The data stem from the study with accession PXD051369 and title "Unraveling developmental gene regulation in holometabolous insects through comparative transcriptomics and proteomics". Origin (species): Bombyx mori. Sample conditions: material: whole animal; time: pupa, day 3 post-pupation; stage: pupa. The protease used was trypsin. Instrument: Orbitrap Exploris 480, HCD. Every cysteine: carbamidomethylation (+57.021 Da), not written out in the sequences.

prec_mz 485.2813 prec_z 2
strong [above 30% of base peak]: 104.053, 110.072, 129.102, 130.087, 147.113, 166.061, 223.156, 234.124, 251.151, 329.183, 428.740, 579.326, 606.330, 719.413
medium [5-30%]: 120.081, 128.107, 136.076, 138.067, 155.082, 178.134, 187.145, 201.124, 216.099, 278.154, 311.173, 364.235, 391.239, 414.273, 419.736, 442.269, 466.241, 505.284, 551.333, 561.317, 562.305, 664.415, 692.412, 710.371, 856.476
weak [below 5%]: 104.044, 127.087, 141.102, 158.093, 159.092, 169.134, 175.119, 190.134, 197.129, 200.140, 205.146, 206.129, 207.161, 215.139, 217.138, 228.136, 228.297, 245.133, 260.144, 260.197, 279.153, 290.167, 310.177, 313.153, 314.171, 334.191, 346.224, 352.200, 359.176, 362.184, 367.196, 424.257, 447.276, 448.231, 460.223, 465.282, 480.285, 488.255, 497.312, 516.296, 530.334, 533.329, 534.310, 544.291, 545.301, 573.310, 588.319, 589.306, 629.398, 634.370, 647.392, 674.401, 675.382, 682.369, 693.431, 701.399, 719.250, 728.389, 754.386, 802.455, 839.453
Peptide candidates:
1. IHLTNLMK, probability 0.99
Error: +0.3 ppm
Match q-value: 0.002
Residues whose order the peaks leave open: none
Ion assignments: {"y1": 147.113, "y2": 278.154, "y3": 391.239, "y4": 505.284, "y5": 606.330, "y6": 719.413, "y7": 856.476, "y7++": 428.740, "b2": 251.151, "b3": 364.235, "b4": 465.282, "b5": 579.326, "b5++": 290.167, "b6": 692.412, "y1-H2O": 129.102, "y1-NH3": 130.087, "y2-H2O": 260.144, "y4-NH3": 488.255, "y5-H2O": 588.319, "y5-NH3": 589.306, "y6-H2O": 701.399, "y7-NH3": 839.453, "y7-H2O++": 419.736, "b3-H2O": 346.224, "b4-H2O": 447.276, "b5-H2O": 561.317, "b5-NH3": 562.305, "b6-H2O": 674.401, "b6-NH3": 675.382, "a2": 223.156, "a5": 551.333, "a6": 664.415, "internal-LT-CO": 187.145, "internal-LT-H2O": 197.129, "internal-NL-CO": 200.140, "internal-LT": 215.139, "internal-TN": 216.099, "internal-LM-CO": 217.138, "internal-NL": 228.136, "internal-LM": 245.133, "internal-LTN-H2O": 311.173, "internal-LTN": 329.183, "internal-HLT-H2O": 334.191, "internal-HLT": 352.200, "internal-NLM": 359.176, "internal-LTNL": 442.269, "internal-TNLM": 460.223, "internal-HLTN": 466.241, "imm(M)": 104.053, "imm(H)": 110.072}